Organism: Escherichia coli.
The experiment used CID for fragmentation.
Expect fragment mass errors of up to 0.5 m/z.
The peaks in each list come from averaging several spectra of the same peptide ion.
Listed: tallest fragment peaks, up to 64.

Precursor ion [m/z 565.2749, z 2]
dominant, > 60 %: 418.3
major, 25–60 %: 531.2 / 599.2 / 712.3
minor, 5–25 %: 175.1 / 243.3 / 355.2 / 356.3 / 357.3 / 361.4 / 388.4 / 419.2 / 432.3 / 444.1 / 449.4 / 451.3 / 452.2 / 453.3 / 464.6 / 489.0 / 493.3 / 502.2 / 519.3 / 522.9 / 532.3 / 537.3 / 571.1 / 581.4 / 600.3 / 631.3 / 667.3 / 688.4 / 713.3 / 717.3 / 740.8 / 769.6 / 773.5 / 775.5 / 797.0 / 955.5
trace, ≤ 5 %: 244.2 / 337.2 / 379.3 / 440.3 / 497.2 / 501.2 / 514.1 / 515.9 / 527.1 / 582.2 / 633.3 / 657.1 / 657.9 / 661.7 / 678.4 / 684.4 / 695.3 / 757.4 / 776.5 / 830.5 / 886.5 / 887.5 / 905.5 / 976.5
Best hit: E[-18.0106]ENPFLGWR - 99%
Theoretical neutral mass: 1128.5352 Da | Share of listed intensity explained: 61% | Bonds covered: 6 of 8 | Source protein: Phosphoenolpyruvate-protein phosphotransferase (ptsI, P08839) | Taxon: Escherichia coli | Residues whose order the peaks leave open: E1-N3
Labelled peaks: y3 418.3, b6 712.3, b5 599.2, y4 531.2, y6 775.5, b8 955.5, b4 452.2, b7 769.6, y6 2+ 388.4, b3 355.2, y2 361.4, b6 13C 713.3, b5-H2O 581.4, y4 13C 532.3, b5 13C 600.3, y3 13C 419.2, b4 13C 453.3, y1 175.1, y5 678.4, b3-H2O 337.2, b6-NH3 695.3, y6 13C 776.5